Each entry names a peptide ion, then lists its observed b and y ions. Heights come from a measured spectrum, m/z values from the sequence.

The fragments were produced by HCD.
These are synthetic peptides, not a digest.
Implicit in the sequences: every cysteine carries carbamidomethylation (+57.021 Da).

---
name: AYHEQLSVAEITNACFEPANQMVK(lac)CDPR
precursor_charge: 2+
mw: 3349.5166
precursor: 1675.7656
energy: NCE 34
Mz: [175.119,272.172,372.167,501.209,629.268,742.352,829.384,928.452,999.489,1128.532,1241.616]
rel: [115,999,187,173,203,162,83,45,54,75,32]
label: ["y1","y2","b3","b4","b5","b6","b7","b8","b9","b10","b11"]

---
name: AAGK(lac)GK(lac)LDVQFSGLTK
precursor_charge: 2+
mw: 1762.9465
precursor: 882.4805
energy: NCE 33
Mz: [143.081,147.113,200.103,248.160,361.245,400.219,418.266,457.241,505.298,652.366,657.357,770.441,780.425,782.933,879.493,885.468,994.520,1107.604,1307.721,1364.742]
rel: [158,320,30,187,34,168,211,85,315,362,121,28,288,56,289,49,658,759,184,999]
label: ["b2","y1","b3","y2","y3","b4","y4","b5","y5","y6","b6","b7","y7","y13++","y8","b8","y9","y10","y11","y12"]

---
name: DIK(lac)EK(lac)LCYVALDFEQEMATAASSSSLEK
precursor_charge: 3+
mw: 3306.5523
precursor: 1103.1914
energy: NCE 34
Mz: [147.113,215.121,229.118,276.155,389.239,429.234,476.271,558.277,563.304,650.336,737.368,758.393,808.405,871.477,879.442,980.490,1051.527,1182.567,1311.610,1439.668,1568.711,1715.779,1830.806]
rel: [200,39,119,275,198,663,355,355,283,470,914,562,999,420,770,995,774,631,269,160,98,52,75]
label: ["y1","b3++","b2","y2","y3","b3","y4","b4","y5","y6","y7","b5","y8","b6","y9","y10","y11","y12","y13","y14","y15","y16","y17"]

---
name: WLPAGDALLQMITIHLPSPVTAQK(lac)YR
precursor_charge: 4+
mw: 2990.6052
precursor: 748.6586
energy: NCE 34
Mz: [175.119,300.171,338.182,517.785,538.298,666.357,666.370,711.346,737.394,824.430,838.442,937.510,937.514,1034.563,1121.595,1218.648,1331.732,1468.791]
rel: [142,179,136,42,175,266,266,64,284,59,556,89,89,105,64,999,201,86]
label: ["y1","b2","y2","y8++","y3","y4","y11++","b7","y5","b8","y6","y7","b9","y8","y9","y10","y11","y12"]

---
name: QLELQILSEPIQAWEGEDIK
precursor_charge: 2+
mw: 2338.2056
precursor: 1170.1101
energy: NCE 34
Mz: [147.113,242.150,260.197,371.193,375.224,484.277,504.266,561.288,612.335,690.330,725.419,838.503,876.410,928.475,947.447,1075.505,1188.589,1285.642,1414.685,1501.717,1614.801,1727.885,1855.944]
rel: [186,999,234,924,103,410,42,431,293,388,159,66,464,53,363,224,53,970,170,357,288,115,38]
label: ["y1","b2","y2","b3","y3","b4","y4","y5","b5","y6","b6","b7","y7","y16++","y8","y9","y10","y11","y12","y13","y14","y15","y16"]

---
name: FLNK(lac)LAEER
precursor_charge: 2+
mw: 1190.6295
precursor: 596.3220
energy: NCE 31
Mz: [175.119,261.160,304.162,375.203,433.204,466.246,504.241,522.788,575.319,617.325,817.441,931.484,1044.568]
rel: [999,217,194,159,170,101,535,30,106,661,267,727,53]
label: ["y1","b2","y2","b3","y3","y7++","y4","y8++","b4","y5","y6","y7","y8"]

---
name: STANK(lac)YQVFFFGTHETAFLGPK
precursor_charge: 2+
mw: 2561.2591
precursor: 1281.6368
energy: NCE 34
Mz: [147.113,189.087,244.166,260.124,301.187,374.167,414.271,561.340,574.283,632.377,733.424,737.346,862.467,865.405,964.473,999.526,1100.573,1157.595,1304.663,1451.732,1598.800,1697.869,1825.927,1988.990]
rel: [282,154,439,97,743,454,318,473,999,223,335,254,312,159,221,397,203,727,554,638,920,448,312,106]
label: ["y1","b2","y2","b3","y3","b4","y4","y5","b5","y6","y7","b6","y8","b7","b8","y9","y10","y11","y12","y13","y14","y15","y16","y17"]

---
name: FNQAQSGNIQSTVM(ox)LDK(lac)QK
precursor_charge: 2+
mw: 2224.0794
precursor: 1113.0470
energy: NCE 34
Mz: [147.113,262.119,275.171,390.177,461.214,475.287,589.273,590.314,703.398,850.434,949.502,960.453,1050.550,1137.582,1265.641,1378.725,1492.768,1549.789,1636.821]
rel: [153,901,220,999,590,949,141,650,399,620,271,186,313,601,406,169,70,179,197]
label: ["y1","b2","y2","b3","b4","y3","b5","y4","y5","y6","y7","b9","y8","y9","y10","y11","y12","y13","y14"]

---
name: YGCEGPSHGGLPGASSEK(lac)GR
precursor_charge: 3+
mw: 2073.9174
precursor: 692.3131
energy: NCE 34
Mz: [175.119,221.092,232.140,281.153,324.669,368.185,432.215,432.257,480.741,501.690,537.283,561.299,567.187,648.331,662.834,706.350,735.363,754.876,783.387,806.400,847.908,863.422,945.352,956.434,960.474,1002.373,1073.559,1130.580,1187.601,1324.660,1411.692,1508.745]
rel: [58,89,53,5,12,12,3,128,541,3,6,111,19,236,53,9,431,46,176,220,57,611,45,78,999,21,37,79,215,22,23,4]
label: ["y1","b2","y2","y4++","y5++","y6++","y8++","y3","y9++","b10++","y10++","y4","b5","y5","y13++","y14++","y6","y15++","y16++","y7","y17++","y8","b9","y19++","y9","b10","y10","y11","y12","y13","y14","y15"]

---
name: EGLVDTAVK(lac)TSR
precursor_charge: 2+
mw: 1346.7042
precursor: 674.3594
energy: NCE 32
Mz: [175.119,187.071,262.151,300.155,363.199,367.214,399.224,417.738,493.264,514.251,563.315,581.327,615.298,662.383,686.336,733.420,785.404,834.468,949.495,985.520,1048.563,1161.647,1218.669]
rel: [170,518,47,496,174,16,61,20,14,10,306,5,15,289,20,382,10,470,999,4,451,14,13]
label: ["y1","b2","y2","b3","y3","y6++","b4","y7++","b9++","b5","y4","y10++","b6","y5","b7","y6","b8","y7","y8","b9","y9","y10","y11"]

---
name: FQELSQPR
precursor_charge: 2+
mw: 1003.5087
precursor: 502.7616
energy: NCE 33
Mz: [175.119,272.172,276.134,300.677,365.198,400.230,405.177,429.227,487.262,600.346,729.389,857.448]
rel: [104,149,240,11,6,56,81,11,304,372,999,74]
label: ["y1","y2","b2","y5++","y6++","y3","b3","y7++","y4","y5","y6","y7"]

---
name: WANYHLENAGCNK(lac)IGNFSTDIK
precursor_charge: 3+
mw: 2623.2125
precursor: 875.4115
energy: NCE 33
Mz: [147.113,258.124,260.197,372.167,375.224,457.711,476.271,514.733,535.230,550.251,563.304,578.762,597.822,658.777,672.289,710.372,715.799,785.373,824.415,872.399,881.436,914.416,994.520,1028.458,1099.496,1156.517,1194.636,1308.679,1316.548,1430.591,1525.732]
rel: [114,53,174,56,106,6,99,12,21,14,172,12,9,6,120,125,30,129,100,14,999,135,519,102,132,109,78,63,16,13,8]
label: ["y1","b2","y2","b3","y3","b7++","y4","b8++","b4","b9++","y5","b10++","y10++","b11++","b5","y6","b12++","b6","y7","b14++","y8","b7","y9","b8","b9","b10","y10","y11","b11","b12","y13"]